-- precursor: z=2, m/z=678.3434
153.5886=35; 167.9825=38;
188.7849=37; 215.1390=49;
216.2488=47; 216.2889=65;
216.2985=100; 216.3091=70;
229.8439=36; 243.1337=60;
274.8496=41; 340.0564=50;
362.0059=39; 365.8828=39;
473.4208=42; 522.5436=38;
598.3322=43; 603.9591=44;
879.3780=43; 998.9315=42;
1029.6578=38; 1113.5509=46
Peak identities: 598.3322 y5, 1113.5509 y10, 243.1337 b2, 215.1390 a2
Peptide call: LEDGETIHAKDK, tentative, 60%
Neutral mass: 1354.672 Da

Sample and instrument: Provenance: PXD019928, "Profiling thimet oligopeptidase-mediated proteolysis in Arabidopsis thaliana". The sample derives from Arabidopsis thaliana. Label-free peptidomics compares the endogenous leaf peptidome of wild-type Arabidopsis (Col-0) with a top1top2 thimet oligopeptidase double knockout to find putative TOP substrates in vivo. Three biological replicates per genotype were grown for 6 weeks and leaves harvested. Conditions of this sample: strain: Col-0; material: leaf (rosette); time: 6 weeks; extract: TCA/acetone extract, SCX peptide enrichment. Protease: trypsin. Instrument = Q Exactive HF-X.